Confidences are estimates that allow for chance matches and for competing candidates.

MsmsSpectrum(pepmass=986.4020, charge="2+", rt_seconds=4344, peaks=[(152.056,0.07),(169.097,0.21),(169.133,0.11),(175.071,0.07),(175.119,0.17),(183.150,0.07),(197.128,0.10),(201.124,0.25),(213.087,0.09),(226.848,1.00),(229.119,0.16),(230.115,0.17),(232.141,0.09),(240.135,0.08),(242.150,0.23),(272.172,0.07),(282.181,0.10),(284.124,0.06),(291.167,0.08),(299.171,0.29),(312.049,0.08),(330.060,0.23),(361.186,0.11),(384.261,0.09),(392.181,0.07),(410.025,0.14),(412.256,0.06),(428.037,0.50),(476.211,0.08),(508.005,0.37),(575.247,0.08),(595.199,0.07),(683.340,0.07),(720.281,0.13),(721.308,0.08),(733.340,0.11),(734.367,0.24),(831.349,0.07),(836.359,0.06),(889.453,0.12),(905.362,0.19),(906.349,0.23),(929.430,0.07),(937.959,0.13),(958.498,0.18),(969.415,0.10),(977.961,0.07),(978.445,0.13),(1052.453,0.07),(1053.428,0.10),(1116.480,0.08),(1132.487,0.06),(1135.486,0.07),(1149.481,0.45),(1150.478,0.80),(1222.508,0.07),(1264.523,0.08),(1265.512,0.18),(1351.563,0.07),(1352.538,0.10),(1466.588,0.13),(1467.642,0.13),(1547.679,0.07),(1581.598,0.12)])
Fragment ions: 1149.48 y_10, 201.12 a_2, 905.36 y_8, 175.12 y_1, 229.12 b_2, 720.28 y_6, 361.19 y_3, 232.14 y_2, 1264.52 y_11, 476.21 y_4, 575.25 y_10²⁺, 1351.56 y_12, 392.18 b_3
Assignment: DLYDNSDPFGQEDDEGR [99%]
PTMs: none
Theoretical neutral mass: 1970.7766 Da
Mass error: +6.5 ppm
Matched intensity: 20%
Bond coverage: 11 of 16
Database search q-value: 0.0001

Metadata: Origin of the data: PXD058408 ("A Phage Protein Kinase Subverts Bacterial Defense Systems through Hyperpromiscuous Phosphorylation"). Species sampled: Escherichia coli. Sample details: material: cells. Enzymatic digestion was performed using trypsin. Fragmentation was carried out by HCD.